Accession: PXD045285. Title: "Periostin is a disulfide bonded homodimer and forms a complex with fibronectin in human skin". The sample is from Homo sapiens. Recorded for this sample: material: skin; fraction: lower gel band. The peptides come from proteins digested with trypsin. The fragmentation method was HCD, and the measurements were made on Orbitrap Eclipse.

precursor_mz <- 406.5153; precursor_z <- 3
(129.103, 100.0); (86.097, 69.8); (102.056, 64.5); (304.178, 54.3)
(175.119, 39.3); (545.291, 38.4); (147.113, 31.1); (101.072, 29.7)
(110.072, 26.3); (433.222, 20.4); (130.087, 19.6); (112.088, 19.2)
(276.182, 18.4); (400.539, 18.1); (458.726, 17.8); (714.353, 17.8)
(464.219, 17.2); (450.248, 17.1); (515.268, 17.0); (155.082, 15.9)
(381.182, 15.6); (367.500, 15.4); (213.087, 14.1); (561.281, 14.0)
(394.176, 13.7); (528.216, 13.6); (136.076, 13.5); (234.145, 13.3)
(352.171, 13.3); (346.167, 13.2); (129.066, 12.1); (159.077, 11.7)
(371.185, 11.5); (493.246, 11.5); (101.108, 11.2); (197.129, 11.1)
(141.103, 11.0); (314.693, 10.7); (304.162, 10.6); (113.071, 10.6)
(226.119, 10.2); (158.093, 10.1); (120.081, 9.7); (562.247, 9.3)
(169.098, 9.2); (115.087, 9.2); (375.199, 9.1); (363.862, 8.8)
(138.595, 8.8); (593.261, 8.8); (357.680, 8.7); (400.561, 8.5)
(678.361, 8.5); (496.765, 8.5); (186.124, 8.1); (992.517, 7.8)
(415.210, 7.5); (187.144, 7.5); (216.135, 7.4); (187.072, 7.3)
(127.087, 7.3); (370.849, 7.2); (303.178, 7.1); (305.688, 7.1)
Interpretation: RFEQEM(ox)M(ox)SK - near certain
Error: +2.0 ppm
Share of listed intensity explained: 43%
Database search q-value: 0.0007
Ions assigned: 129.103: y1-H2O+, 102.056: imm(E), 304.178: b2+, 147.113: y1+, 101.072: imm(Q), 433.222: b3+, 130.087: y1-NH3+, 112.088: imm(R-NH3), 276.182: a2+, 464.219: y4-CH4SO+, 381.182: y3+, 561.281: b4+, 528.216: y4+, 234.145: y2+, 101.108: imm(K), 120.081: imm(F), 593.261: y5-CH4SO+, 415.210: b3-H2O+, 216.135: y2-H2O+